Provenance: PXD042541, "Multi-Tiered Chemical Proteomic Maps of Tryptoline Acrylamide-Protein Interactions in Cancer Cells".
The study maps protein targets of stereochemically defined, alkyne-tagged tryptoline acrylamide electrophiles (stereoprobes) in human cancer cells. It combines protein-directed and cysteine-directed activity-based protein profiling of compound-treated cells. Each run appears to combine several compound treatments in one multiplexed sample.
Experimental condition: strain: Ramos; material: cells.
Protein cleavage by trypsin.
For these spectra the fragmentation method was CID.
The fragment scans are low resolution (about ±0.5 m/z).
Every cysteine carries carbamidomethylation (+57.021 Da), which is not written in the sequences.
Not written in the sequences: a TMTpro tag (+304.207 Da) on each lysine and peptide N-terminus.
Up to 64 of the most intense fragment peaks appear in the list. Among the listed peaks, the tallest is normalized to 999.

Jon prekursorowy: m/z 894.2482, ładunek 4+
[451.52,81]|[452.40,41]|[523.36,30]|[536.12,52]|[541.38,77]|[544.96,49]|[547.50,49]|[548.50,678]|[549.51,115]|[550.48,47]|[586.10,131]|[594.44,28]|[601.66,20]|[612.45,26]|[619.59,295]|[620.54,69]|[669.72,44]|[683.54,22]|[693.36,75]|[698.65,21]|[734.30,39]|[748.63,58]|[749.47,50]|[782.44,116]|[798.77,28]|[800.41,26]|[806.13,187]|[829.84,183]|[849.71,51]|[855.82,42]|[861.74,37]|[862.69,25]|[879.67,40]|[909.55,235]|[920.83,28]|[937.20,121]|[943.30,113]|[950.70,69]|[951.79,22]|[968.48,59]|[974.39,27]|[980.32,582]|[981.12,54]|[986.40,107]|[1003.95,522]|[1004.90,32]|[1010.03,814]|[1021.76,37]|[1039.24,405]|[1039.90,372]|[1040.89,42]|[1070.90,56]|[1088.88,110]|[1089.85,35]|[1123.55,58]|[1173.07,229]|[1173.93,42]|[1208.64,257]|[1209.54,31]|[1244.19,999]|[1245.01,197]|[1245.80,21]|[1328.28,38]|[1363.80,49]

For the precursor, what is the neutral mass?
The neutral mass is 3572.964 Da, from (m/z − 1.00728) × 4.

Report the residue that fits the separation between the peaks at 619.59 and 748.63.
Subtraction gives 129.04, which matches the residue mass of glutamate (E) (129.04).

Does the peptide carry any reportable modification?
No, none.

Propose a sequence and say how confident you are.
ALQRPSAAAPQAENGPAAAPAVAAPAATEAPK [0.99]

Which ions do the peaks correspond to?
451.52 -> y1 +K, 548.50 -> y2 +P, 619.59 -> y3 +A, 748.63 -> y4 +E, 849.71 -> y5 +T, 920.83 -> y6 +A, 1088.88 -> y8 +PA, 586.10 -> b9++, 1003.95 -> b18++, 1039.24 -> b19++ +A, 1173.07 -> b22++ +PAV, 1208.64 -> b23++ +A, 549.51 -> y2 isotope, 620.54 -> y3 isotope, 1089.85 -> y8 isotope

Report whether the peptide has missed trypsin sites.
No, none.

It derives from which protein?
Spliceosome associated factor 3, U4/U6 recycling protein (SART3, Q15020), residues 919 to 950.